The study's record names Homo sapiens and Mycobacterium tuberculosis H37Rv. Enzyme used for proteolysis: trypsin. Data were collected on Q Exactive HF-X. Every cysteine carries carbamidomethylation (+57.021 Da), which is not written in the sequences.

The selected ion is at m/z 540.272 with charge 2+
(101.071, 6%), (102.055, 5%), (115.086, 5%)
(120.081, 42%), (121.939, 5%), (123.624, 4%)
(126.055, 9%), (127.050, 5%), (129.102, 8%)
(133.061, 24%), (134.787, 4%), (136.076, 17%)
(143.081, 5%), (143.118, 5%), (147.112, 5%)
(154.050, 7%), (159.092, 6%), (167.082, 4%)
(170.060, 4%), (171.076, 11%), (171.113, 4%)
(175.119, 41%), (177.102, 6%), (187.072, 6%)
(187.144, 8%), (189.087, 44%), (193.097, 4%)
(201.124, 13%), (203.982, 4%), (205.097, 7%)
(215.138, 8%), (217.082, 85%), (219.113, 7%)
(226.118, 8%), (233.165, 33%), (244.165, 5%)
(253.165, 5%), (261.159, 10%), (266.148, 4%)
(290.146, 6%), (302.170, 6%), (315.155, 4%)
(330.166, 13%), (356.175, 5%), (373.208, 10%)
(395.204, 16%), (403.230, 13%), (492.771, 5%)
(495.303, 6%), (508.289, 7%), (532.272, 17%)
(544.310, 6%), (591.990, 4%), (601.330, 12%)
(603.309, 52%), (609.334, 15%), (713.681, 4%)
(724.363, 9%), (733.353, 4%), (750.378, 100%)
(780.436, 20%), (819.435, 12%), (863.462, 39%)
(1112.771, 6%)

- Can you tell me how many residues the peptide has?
  9 residues long.

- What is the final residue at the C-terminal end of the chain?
  R, arginine.

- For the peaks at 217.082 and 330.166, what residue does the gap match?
  The step is 113.084; leucine or isoleucine (L/I) has residue mass 113.084 and matches it.

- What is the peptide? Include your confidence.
  SEIFAELDR (confidence 99%)

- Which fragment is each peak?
  y1: 175.119
y2: 290.146
y3: 403.230
y4: 532.272
y5: 603.309
y6: 750.378
y7: 863.462
b2: 217.082
b3: 330.166
y6-NH3: 733.353
a2: 189.087
a3: 302.170
internal FA: 219.113
internal IF-CO: 233.165
internal IF: 261.159
imm(E): 102.055
imm(F): 120.081

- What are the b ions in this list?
  b2 and b3.

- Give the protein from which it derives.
  3-hydroxybutyryl-CoA dehydrogenase (fadB2, P9WNP7, Mycobacterium tuberculosis), residues 100 to 108.